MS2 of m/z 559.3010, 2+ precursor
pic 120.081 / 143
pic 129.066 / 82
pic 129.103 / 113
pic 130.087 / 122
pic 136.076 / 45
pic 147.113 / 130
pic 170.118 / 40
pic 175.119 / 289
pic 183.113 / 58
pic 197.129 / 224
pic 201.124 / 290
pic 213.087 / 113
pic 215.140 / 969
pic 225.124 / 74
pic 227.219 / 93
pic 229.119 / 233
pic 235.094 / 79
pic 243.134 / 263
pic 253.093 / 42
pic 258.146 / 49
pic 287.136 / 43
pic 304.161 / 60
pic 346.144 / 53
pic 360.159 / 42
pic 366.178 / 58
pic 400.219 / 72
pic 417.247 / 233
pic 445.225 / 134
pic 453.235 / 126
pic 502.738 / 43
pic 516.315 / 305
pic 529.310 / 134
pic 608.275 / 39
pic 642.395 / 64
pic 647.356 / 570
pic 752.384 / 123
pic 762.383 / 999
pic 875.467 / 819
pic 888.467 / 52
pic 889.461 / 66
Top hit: EIIDMVLER [near certain, 99%]
Calculated monoisotopic mass: 1116.5849 Da | Precursor mass error: +2.3 ppm | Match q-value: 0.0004 | Protein: Tubulin alpha chain (tuba5, Q6NWI0) | Protein's organism: Danio rerio | Precursor neutral mass: 1116.587 Da | Residues whose order the peaks leave open: E1-I2
Assignments: 175.119 = y1+, 201.124 = internal ID-CO, 215.140 = a2+, 225.124 = b2-H2O+, 229.119 = internal ID, 243.134 = b2+, 287.136 = y2-NH3+, 304.161 = y2+, 346.144 = internal DMV, 360.159 = internal IDM, 400.219 = y3-NH3+, 417.247 = y3+, 453.235 = b4-H2O+, 516.315 = y4+, 647.356 = y5+, 762.383 = y6+, 875.467 = y7+

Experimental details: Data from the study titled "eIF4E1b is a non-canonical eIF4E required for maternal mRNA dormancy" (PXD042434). Sample organism: Danio rerio. The proteins underwent trypsin digestion. Precursor fragmentation: HCD.